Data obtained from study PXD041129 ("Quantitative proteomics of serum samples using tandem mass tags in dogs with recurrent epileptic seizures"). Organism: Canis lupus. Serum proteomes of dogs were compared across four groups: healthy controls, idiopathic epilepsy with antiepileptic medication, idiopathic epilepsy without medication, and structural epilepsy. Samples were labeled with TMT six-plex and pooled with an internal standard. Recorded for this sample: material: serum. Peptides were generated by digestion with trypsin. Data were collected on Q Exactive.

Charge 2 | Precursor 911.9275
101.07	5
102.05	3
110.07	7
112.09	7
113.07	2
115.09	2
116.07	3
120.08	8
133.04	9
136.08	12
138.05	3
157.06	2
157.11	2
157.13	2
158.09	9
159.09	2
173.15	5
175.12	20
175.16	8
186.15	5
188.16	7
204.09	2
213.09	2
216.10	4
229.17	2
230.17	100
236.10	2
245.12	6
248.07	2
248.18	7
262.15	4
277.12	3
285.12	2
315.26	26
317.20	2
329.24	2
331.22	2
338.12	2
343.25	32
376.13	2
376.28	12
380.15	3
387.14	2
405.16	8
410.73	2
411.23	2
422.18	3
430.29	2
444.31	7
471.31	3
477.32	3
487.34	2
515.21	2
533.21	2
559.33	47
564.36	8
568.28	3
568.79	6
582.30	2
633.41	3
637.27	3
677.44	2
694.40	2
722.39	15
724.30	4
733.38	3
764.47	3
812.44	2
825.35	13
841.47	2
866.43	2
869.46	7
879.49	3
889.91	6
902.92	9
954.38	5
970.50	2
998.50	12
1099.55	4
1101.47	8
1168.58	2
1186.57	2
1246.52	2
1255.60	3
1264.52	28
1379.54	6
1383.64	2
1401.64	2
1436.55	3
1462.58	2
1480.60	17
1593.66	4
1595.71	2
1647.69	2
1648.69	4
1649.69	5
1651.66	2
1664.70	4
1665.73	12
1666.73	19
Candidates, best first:
1) (tmt)-ITDYFETSSQC(cam)SR [secure, 99%]
Modified residues: a TMT 6/10/11-plex tag on the N-terminus and carbamidomethylation on C11; Chemical formula: C74[13C]4H120N19[15N]O28S; Calculated monoisotopic mass: 1821.8406 Da; Mass error: -0.1 ppm; Intensity explained: 70%; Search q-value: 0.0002; Precursor neutral mass: 1821.840 Da
Fragment assignments:
ion	m/z
tag ion	230.17
b3	559.33
b1	343.25
y10	1264.52
a1	315.26
y1	175.12
y12	1480.60
b4	722.39
y7	825.35
imm(Y)	136.08
b6	998.50
imm(C(cam))	133.04
prec-H2O++	902.92
y1-NH3	158.09
y3-NH3	405.16
imm(F)	120.08
y9	1101.47
b5	869.46
b2	444.31
imm(R-NH3)	112.09
y11	1379.54
y2-NH3	245.12
imm(Q)	101.07
y8	954.38
y2	262.15
y6	724.30
internal SQ	216.10
b7	1099.55
y5	637.27
internal FE	277.12
imm(E)	102.05
y3	422.18
b9-H2O	1255.60
internal TDY	380.15
y4-NH3	533.21
internal C(cam)S	248.07
b8	1186.57
internal SQC(cam)	376.13
y1-H2O	157.11
y10-H2O	1246.52
a5	841.47
a6	970.50
b10-H2O	1383.64
b8-H2O	1168.58
y12-H2O	1462.58